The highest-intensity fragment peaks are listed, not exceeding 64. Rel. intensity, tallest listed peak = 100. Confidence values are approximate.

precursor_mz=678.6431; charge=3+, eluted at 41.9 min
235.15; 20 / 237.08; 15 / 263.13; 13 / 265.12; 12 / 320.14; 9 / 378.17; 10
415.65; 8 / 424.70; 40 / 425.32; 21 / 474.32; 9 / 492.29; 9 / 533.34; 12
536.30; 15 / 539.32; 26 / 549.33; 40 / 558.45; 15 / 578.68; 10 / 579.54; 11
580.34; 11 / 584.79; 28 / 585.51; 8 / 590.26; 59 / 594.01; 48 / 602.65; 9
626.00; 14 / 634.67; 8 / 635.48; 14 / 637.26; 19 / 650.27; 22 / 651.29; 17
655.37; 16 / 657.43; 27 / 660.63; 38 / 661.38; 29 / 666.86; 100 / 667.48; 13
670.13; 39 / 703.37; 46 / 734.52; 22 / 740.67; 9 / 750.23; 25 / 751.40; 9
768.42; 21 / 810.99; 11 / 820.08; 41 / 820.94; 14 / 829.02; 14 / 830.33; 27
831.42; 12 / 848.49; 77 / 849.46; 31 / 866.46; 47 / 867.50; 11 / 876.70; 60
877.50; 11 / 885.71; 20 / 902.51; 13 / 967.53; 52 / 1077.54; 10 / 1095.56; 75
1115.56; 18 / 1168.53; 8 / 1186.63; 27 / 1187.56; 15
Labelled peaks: 549.33 (y4), 650.27 (y5 +T), 848.49 (y7 +PT), 424.70 (y7(2+)), 750.23 (y13(2+)), 829.02 (y15(2+) +GT), 885.71 (y16(2+) +I), 265.12 (b2 +TY), 378.17 (b3 +I), 536.30 (b5 +GT), 637.26 (b6 +T), 1115.56 (b10), 558.45 (b10(2+)), 1186.63 (b11 +A), 594.01 (b11(2+)), 320.14 (y2-H2O), 415.65 (y7-H2O(2+)), 902.51 (y8-NH3), 1168.53 (b11-H2O), 237.08 (a2), 734.52 (b14-H2O(2+) or y6-NH3), 849.46 (y7 13C), 1187.56 (b11 13C)
Candidate: TYIGTTESM(ox)DAPTTPNYR
Estimated probability: 99%
PTMs: oxidation on M9
Elemental formula: C86H132N22O33S
Precursor mass error: +1.3 ppm
Cleavages seen: 8 of 17
Neutral mass: 2032.907 Da
Residues the ladder does not order: T1-Y2, G4-T5, E7-D10, P12-T13, P15-R18

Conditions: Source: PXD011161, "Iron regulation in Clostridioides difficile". Origin (species): Clostridioides difficile 050-P50-2011. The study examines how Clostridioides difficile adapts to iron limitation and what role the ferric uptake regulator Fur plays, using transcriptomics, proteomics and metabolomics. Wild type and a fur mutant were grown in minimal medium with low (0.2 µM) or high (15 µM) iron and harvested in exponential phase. The protease used was trypsin. Mass spectrometer: LTQ Orbitrap Elite. Fragmentation method: CID. Fragments were measured at unit resolution, so match them within 0.5 m/z.